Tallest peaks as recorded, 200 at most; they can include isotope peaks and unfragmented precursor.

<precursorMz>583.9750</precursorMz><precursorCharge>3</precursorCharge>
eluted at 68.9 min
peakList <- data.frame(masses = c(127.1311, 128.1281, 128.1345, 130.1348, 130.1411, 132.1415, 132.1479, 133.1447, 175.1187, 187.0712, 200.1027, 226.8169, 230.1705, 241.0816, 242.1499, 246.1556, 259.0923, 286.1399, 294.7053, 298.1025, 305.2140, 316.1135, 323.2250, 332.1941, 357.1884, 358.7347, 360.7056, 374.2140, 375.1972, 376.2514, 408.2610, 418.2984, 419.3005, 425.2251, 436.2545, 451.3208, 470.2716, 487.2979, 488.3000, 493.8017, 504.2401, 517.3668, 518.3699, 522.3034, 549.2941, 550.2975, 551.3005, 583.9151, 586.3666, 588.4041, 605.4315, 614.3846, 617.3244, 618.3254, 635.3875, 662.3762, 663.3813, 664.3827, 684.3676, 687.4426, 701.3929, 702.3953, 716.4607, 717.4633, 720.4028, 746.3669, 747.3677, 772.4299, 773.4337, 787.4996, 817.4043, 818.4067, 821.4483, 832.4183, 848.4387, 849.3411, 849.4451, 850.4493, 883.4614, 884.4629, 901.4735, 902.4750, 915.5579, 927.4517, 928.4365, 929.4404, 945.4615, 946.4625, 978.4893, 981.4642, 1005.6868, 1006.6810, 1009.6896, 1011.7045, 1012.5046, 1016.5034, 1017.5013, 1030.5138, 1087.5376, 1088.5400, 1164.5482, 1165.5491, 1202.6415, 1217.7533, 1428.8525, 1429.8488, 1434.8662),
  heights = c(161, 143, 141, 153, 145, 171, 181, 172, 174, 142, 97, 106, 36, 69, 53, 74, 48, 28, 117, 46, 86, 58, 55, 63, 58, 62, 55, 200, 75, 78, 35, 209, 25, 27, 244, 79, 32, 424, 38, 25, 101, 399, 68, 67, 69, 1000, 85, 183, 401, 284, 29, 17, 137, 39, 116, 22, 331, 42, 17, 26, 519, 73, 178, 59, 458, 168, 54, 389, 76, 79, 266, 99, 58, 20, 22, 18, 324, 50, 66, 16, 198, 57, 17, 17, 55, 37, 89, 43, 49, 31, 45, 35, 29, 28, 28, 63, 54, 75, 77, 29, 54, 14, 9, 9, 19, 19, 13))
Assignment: [+304.2071]-MNLGEEADVLQAR (prob. 99%)
Modifications: a TMTpro tag on the N-terminus; Formula: C67[13C]7H125N19[15N]2O25S; Theoretical neutral mass: 1748.9052 Da; Protein's organism: Bdellovibrio bacteriovorus; Measured neutral mass: 1748.903 Da; Residues the ladder does not order: none
Interpreted peaks: tag reporter = 127.1311, tag reporter = 128.1281, tag reporter = 128.1345, tag reporter = 130.1348, tag reporter = 130.1411, tag reporter = 132.1415, tag reporter = 132.1479, tag reporter = 133.1447, y(1) = 175.1187, internal GE = 187.0712, internal QA = 200.1027, internal EE-H2O = 241.0816, internal LQ = 242.1499, y(2) = 246.1556, internal EE = 259.0923, internal ADV = 286.1399, internal GEE-H2O = 298.1025, intact tag = 305.2140, internal GEE = 316.1135, y(3)-NH3 = 357.1884, y(3) = 374.2140, a(1) = 408.2610, b(1) = 436.2545, y(4)-NH3 = 470.2716, y(4) = 487.2979, y(4) isotope = 488.3000, a(2) = 522.3034, b(2) = 550.2975, b(2) isotope = 551.3005, y(5) = 586.3666, a(3) = 635.3875, b(3) = 663.3813, b(3) isotope = 664.3827, y(6)-NH3 = 684.3676, y(6) = 701.3929, y(6) isotope = 702.3953, b(4) = 720.4028, y(7) = 772.4299, y(7) isotope = 773.4337, a(5) = 821.4483, b(5)-NH3 = 832.4183, b(5) = 849.4451, b(5) isotope = 850.4493, y(8)-H2O = 883.4614, y(8)-H2O isotope = 884.4629, y(8) = 901.4735, y(8) isotope = 902.4750, b(6) = 978.4893, y(9)-H2O = 1012.5046, y(9) = 1030.5138, y(10) = 1087.5376, y(10) isotope = 1088.5400, b(8) = 1164.5482, b(8) isotope = 1165.5491

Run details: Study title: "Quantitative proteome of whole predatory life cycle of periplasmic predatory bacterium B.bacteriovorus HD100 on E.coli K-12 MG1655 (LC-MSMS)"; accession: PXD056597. Sample from Bdellovibrio bacteriovorus HD100. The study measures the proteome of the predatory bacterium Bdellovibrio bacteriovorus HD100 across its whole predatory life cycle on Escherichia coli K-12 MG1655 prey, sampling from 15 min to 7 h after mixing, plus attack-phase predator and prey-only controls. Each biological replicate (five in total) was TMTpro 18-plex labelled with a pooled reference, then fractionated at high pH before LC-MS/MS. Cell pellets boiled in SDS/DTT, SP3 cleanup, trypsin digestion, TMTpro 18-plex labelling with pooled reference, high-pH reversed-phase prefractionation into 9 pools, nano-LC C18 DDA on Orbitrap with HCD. Sample conditions: strain: HD100 and K-12 MG1655; material: cell pellet; genotype: wild type; medium: Ca/HEPES buffer. Proteolytic enzyme: trypsin. MS used: Orbitrap Fusion Lumos.